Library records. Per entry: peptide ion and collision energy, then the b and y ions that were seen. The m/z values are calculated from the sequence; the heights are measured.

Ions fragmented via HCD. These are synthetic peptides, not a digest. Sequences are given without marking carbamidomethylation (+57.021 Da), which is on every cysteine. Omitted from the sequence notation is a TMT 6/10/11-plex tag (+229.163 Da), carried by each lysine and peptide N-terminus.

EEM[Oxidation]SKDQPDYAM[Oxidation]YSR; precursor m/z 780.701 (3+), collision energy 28
1146.488		143 <y9>
806.350		285 <y6>
767.877		571 <b9++>
661.837		285 <b7++>
597.807		999 <b6++>

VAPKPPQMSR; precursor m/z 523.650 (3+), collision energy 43
1240.703		20 <y9>
1169.666		30 <y8>
1072.614		10 <y7>
854.586		20 <b4>
715.356		420 <y6>
654.399		50 <b8++>
620.855		340 <y9++>
618.303		130 <y5>
588.879		230 <b7++>
585.337		440 <y8++>
536.810		40 <y7++>
521.250		20 <y4>
497.328		10 <b3>
476.323		40 <b5++>
427.797		999 <b4++>
400.276		400 <b2>
393.191		40 <y3>
358.181		40 <y6++>
329.239		490 <b1>
309.655		20 <y5++>
262.151		60 <y2>
175.119		440 <y1>

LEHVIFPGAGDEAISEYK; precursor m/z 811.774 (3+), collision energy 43
1240.626		10 <y9>
1068.578		20 <y7>
968.577		110 <b6>
939.535		50 <y6>
868.498		80 <y5>
821.508		240 <b5>
755.414		340 <y4>
708.424		509 <b4>
668.382		100 <y3>
609.356		999 <b3>
561.829		20 <b8++>
539.339		300 <y2>
484.792		40 <b6++>
472.297		579 <b2>
411.258		120 <b5++>
376.276		270 <y1>
354.716		300 <b4++>
343.254		130 <b1>
305.182		480 <b3++>